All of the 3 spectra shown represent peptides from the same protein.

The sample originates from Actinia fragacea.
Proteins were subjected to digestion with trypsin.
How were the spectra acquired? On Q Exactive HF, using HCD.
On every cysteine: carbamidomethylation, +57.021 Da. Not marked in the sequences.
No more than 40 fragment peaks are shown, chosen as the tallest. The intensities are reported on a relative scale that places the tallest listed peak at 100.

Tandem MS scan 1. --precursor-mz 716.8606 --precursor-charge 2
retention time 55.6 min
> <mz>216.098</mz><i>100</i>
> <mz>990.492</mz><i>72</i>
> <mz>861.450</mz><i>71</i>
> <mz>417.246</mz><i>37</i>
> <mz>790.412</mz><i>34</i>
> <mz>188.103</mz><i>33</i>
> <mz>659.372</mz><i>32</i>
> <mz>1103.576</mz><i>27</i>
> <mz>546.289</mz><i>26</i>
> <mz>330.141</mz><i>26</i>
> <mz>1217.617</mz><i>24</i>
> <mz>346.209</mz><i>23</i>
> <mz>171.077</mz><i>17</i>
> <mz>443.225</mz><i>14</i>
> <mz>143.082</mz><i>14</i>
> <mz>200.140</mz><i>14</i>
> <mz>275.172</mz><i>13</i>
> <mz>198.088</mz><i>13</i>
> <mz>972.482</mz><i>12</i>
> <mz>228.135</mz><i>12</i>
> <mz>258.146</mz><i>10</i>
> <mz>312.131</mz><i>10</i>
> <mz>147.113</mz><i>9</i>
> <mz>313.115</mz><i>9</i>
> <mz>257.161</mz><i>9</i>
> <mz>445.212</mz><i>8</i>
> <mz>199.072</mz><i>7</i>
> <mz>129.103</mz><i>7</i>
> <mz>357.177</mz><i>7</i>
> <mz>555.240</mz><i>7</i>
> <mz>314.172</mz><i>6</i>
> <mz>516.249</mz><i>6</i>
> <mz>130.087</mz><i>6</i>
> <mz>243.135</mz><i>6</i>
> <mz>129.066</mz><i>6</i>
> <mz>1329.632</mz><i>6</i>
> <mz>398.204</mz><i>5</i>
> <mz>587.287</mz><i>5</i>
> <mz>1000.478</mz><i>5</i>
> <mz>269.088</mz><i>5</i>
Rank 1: NTNLEAMLEAAQK (high)
Peak labels: 129.103 (y(1)-H2O); 130.087 (y(1)-NH3); 143.082 (internal AA); 147.113 (y(1)); 188.103 (a(2)); 198.088 (b(2)-H2O); 199.072 (b(2)-NH3); 200.140 (internal NL-CO); 216.098 (b(2)); 228.135 (internal NL); 243.135 (internal LE); 257.161 (y(2)-H2O); 258.146 (y(2)-NH3); 275.172 (y(2)); 312.131 (b(3)-H2O); 313.115 (b(3)-NH3); 314.172 (internal LEA); 330.141 (b(3)); 346.209 (y(3)); 357.177 (internal NLE); 417.246 (y(4)); 443.225 (b(4)); 445.212 (internal LEAM); 546.289 (y(5)); 555.240 (b(5)-NH3); 659.372 (y(6)); 790.412 (y(7)); 861.450 (y(8)); 972.482 (y(9)-H2O); 990.492 (y(9)); 1103.576 (y(10)); 1217.617 (y(11))

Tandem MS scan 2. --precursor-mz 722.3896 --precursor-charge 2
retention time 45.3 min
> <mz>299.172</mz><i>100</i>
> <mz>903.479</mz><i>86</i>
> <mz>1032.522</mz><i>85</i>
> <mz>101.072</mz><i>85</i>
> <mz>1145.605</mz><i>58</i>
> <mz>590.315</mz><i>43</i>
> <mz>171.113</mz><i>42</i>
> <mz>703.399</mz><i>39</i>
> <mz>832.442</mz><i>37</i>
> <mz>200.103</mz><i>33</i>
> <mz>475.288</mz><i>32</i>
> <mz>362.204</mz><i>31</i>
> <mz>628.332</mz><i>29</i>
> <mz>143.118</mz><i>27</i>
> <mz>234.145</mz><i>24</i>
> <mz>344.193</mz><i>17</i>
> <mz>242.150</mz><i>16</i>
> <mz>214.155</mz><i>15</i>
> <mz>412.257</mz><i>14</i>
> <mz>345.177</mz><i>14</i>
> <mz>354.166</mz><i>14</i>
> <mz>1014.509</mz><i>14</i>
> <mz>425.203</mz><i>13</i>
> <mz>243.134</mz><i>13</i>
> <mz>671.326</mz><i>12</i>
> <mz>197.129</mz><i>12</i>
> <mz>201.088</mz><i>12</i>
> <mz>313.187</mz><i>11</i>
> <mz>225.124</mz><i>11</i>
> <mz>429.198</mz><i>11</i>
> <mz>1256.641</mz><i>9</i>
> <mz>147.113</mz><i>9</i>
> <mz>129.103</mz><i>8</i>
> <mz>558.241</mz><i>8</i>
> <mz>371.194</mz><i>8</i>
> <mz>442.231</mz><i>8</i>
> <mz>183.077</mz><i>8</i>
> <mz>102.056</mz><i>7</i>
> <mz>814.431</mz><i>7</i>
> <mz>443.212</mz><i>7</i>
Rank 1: VAQLEAEIDIQSK (high)
Peak labels: 101.072 (immonium Q); 102.056 (immonium E); 129.103 (y(1)-H2O); 143.118 (a(2)); 147.113 (y(1)); 171.113 (b(2)); 183.077 (internal EA-H2O); 200.103 (internal AQ); 201.088 (internal EA); 214.155 (internal QL-CO); 225.124 (internal LE-H2O); 234.145 (y(2)); 242.150 (internal QL); 243.134 (internal LE); 299.172 (b(3)); 313.187 (internal AQL); 344.193 (y(3)-H2O); 345.177 (y(3)-NH3); 362.204 (y(3)); 371.194 (internal QLE); 412.257 (b(4)); 429.198 (internal AEID); 442.231 (internal AQLE); 443.212 (internal LEAE); 475.288 (y(4)); 590.315 (y(5)); 628.332 (y(11)-H2O++); 703.399 (y(6)); 814.431 (y(7)-H2O); 832.442 (y(7)); 903.479 (y(8)); 1014.509 (y(9)-H2O); 1032.522 (y(9)); 1145.605 (y(10)); 1256.641 (y(11)-NH3)

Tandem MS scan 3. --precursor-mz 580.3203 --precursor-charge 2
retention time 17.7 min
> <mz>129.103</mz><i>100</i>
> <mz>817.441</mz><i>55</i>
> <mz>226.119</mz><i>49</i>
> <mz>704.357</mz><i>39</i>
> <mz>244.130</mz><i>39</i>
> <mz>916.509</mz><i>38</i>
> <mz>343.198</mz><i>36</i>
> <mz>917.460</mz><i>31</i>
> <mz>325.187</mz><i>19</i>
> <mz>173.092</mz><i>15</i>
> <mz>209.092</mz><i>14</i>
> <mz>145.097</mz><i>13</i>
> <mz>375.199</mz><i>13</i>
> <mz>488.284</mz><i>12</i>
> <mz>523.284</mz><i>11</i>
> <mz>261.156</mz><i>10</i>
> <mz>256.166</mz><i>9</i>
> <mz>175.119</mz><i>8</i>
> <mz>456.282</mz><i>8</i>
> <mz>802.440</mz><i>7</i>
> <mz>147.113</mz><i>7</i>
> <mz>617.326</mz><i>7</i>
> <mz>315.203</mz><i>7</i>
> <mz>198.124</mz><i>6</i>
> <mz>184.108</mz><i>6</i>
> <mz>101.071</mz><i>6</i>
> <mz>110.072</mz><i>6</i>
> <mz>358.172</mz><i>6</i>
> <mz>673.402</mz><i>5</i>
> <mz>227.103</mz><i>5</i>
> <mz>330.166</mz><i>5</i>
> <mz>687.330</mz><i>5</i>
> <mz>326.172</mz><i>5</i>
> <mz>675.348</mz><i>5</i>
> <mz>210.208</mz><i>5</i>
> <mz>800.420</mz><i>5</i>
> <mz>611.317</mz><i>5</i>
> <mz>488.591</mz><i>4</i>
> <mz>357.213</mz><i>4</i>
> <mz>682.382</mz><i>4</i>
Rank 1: DKVISELNNK (high)
Peak labels: 129.103 (y(1)-H2O); 147.113 (y(1)); 226.119 (b(2)-H2O); 227.103 (b(2)-NH3); 244.130 (b(2)); 261.156 (y(2)); 315.203 (a(3)); 325.187 (b(3)-H2O); 326.172 (b(3)-NH3); 330.166 (internal ISE); 343.198 (b(3)); 358.172 (y(3)-NH3); 375.199 (y(3)); 456.282 (b(4)); 488.284 (y(4)); 617.326 (y(5)); 687.330 (y(6)-NH3); 704.357 (y(6)); 800.420 (y(7)-NH3); 817.441 (y(7)); 916.509 (y(8))

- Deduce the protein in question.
  Major antigen-like (LOC116302485, A0A6P8ILG1, Actinia tenebrosa).